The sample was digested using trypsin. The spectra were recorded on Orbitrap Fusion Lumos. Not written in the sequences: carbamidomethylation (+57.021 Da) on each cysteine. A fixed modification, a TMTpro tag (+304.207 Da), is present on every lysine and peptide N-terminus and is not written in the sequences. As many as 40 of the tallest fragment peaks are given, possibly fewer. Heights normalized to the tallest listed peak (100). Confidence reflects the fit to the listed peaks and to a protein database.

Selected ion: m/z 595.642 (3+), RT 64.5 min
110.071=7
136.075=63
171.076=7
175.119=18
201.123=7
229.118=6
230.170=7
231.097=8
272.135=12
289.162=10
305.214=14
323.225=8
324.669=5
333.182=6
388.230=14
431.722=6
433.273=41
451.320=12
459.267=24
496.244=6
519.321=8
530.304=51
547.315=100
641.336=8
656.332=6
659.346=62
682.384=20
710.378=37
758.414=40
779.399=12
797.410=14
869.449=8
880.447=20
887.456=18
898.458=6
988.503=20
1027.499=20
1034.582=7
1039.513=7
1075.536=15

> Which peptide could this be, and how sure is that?
QNYSTEVEAAVNR
How sure: 0.99

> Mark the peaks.
imm(Y) = 136.075; y1 = 175.119; internal EV-CO = 201.123; internal EV = 229.118; internal TE = 231.097; y2-NH3 = 272.135; y2 = 289.162; intact tag = 305.214; y3 = 388.230; b1 = 433.273; y4 = 459.267; a2 = 519.321; y5 = 530.304; b2 = 547.315; y6-H2O = 641.336; y6 = 659.346; a3 = 682.384; b3 = 710.378; y7 = 758.414; b4-H2O = 779.399; b4 = 797.410; y8-H2O = 869.449; b5-H2O = 880.447; y8 = 887.456; b5 = 898.458; y9 = 988.503; b6 = 1027.499; y10 = 1075.536

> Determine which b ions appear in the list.
b1, b2, b3, b4, b5 and b6.

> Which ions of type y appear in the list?
y1, y2, y3, y4, y5, y6, y7, y8, y9 and y10.